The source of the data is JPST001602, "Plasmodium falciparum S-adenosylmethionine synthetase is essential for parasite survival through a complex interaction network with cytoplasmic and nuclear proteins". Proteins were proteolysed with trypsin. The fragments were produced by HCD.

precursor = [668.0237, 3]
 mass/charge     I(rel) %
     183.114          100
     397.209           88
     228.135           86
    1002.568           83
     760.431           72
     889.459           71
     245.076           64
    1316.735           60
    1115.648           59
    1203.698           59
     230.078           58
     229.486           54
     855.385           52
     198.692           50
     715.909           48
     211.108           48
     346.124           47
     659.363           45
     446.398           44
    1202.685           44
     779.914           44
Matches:
1. LNDETLNSILEHLISYK (prob. 90%)
Modifications: none
Chemical formula: C89H144N22O30
Theoretical neutral mass: 2001.0419 Da
Precursor mass error: +3.7 ppm
Intensity explained: 60%
Cleavages seen: 7 of 16
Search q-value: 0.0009
Residues the ladder does not order: L1-N2, D3-L6, L10-E11, H12-I14, S15-K17
Explained peaks: 211.108: b2-17, 228.135: b2, 230.078: int. ND, 245.076: int. DE, 346.124: int. DET, 397.209: y3, 760.431: y6, 1002.568: y8, 1115.648: y9, 1202.685: y10, 1203.698: y10 13C, 1316.735: y11